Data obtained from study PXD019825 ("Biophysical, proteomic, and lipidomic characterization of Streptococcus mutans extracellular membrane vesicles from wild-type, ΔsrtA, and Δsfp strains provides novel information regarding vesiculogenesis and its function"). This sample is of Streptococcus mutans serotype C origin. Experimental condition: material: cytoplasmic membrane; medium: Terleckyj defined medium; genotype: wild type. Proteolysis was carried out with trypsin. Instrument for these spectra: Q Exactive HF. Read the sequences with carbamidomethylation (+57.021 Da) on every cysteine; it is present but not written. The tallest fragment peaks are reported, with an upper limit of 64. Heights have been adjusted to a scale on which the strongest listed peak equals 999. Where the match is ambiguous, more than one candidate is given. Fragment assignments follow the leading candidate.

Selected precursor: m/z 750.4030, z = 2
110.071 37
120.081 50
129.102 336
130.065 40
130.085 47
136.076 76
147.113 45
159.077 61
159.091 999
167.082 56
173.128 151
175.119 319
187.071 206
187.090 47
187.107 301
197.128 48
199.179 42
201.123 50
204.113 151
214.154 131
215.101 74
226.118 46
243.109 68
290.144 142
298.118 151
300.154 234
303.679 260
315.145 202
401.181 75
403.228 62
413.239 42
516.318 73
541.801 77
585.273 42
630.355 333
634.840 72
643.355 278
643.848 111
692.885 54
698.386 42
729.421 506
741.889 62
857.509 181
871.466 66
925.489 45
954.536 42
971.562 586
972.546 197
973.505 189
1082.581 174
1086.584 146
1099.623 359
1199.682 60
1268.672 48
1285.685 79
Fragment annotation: 159.09 = imm. W, 175.12 = y1, 290.14 = y2, 403.23 = y3, 516.32 = y4, 541.80 = y9-H2O^2, 634.84 = y10-H2O^2, 643.85 = y10^2, 741.89 = p-NH3^2, 954.54 = y8-H2O, 972.55 = y8, 1082.58 = y9-H2O, 1268.67 = y10-H2O
ID: NVWQNKVDLIDR (99%)
Modified residues: none
Formula: C66H106N20O20
Theoretical neutral mass: 1498.7892 Da
Precursor mass error: +1.5 ppm
Bond coverage: 6 of 11
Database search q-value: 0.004
Species: Streptococcus mutans